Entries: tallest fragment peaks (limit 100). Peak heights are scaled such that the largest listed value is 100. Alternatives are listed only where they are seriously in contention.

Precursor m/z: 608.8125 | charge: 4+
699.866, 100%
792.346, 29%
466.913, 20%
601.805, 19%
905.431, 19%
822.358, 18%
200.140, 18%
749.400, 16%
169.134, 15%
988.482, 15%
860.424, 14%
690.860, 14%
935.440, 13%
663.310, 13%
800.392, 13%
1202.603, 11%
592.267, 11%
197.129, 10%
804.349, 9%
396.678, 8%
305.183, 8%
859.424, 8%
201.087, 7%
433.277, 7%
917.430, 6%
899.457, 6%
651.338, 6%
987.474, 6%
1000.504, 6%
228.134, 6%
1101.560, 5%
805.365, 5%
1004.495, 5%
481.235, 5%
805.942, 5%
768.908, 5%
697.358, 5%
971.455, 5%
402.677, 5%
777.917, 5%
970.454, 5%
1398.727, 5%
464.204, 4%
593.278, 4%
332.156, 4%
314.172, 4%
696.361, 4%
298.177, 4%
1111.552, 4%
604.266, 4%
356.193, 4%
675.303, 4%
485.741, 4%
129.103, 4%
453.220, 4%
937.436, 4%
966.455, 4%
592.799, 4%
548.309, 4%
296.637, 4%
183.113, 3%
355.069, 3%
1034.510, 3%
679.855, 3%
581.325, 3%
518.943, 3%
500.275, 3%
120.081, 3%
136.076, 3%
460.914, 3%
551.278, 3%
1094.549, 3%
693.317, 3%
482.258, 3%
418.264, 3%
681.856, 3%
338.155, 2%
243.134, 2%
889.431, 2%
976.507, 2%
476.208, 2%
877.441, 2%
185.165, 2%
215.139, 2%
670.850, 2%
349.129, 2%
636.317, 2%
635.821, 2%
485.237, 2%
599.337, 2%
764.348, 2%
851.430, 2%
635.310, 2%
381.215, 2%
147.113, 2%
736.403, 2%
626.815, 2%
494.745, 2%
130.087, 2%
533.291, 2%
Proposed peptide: KGC(cam)FQ(deam)AEIVPVTTTVHDDKGTK
Assignment confidence: 0.80
Other contenders: KGC(cam)FQAEIVPVTTTVHDDKGTK with an M+1 precursor (0.05)
The 1 Da shift has two readings: isotope or deamidation.
Source protein: 3-ketoacyl-CoA thiolase, peroxisomal (ACAA1, P09110)
Species: Homo sapiens
Precursor neutral mass: 2431.221 Da
Peak labels for the leading candidate:
- y1, 147.113
- y3, 305.183
- y4, 433.277
- y5, 548.309
- y7, 800.392
- y8, 899.457
- y9, 1000.504
- y10, 1101.560
- y10²⁺, 551.278
- y11, 1202.603
- y11²⁺, 601.805
- y12²⁺, 651.338
- y13, 1398.727
- y13²⁺, 699.866
- y13³⁺, 466.913
- y14²⁺, 749.400
- y15²⁺, 805.942
- y19³⁺, 696.361
- b8, 935.440
- b9, 1034.510
- y1-H2O, 129.103
- y1-NH3, 130.087
- y11-H2O²⁺, 592.799
- y13-H2O²⁺, 690.860
- b6-H2O²⁺, 338.155
- b7-H2O²⁺, 402.677
- b8-H2O, 917.430
- internal VP-CO, 169.134
- internal VP, 197.129
- internal Q(deam)A, 201.087
- internal EI-CO, 215.139
- internal EI, 243.134
- internal PVT, 298.177
- internal AEI, 314.172
- internal PVTTT, 500.275
- internal PVTTTV, 599.337
- imm(F), 120.081

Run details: Species sampled: Homo sapiens. The fragmentation method was HCD.